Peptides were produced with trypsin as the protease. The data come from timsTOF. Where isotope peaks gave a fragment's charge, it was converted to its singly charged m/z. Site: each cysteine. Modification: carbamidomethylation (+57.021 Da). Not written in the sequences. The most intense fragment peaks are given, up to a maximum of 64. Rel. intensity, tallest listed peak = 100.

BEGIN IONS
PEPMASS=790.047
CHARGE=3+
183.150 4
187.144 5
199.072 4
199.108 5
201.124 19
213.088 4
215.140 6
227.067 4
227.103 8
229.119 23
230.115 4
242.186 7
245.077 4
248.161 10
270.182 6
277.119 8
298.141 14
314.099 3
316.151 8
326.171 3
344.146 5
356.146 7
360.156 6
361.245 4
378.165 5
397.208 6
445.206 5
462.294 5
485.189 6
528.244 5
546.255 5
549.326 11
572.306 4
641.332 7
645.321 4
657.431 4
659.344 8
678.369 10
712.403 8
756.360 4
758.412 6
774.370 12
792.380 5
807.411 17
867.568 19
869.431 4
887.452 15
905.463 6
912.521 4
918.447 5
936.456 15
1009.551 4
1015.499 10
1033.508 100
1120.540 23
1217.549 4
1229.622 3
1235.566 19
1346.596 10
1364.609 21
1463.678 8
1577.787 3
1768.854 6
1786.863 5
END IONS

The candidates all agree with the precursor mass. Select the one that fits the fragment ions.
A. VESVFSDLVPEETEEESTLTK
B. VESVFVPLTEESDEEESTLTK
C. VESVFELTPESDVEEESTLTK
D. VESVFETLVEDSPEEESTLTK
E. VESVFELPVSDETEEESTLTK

Chosen: D (VESVFETLVEDSPEEESTLTK). Count the b and y ions that match: 9 for A, 10 for B, 11 for C, 16 for D and 9 for E.

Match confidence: 0.99
Assigned peaks: 187.144 = internal TL-28 | 199.108 = internal PE-28 | 201.124 = a2 | 215.140 = internal TL | 227.067 = internal ED-18 | 227.103 = internal PE | 229.119 = b2 | 245.077 = internal ED | 248.161 = y2 | 277.119 = internal FE | 298.141 = b3-18 | 316.151 = b3 | 344.146 = internal VED | 356.146 = internal PEE | 360.156 = internal FET-18 | 361.245 = y3 | 378.165 = internal FET | 397.208 = b4-18 | 462.294 = y4 | 485.189 = internal PEEE | 549.326 = y5 | 678.369 = y6 | 774.370 = b7-18 | 792.380 = b7 | 807.411 = y7 | 887.452 = b8-18 | 905.463 = b8 | 918.447 = y8-18 | 936.456 = y8 | 1015.499 = y9-18 | 1033.508 = y9 | 1120.540 = y10 | 1217.549 = y11-18 | 1235.566 = y11 | 1346.596 = y12-18 | 1364.609 = y12 | 1463.678 = y13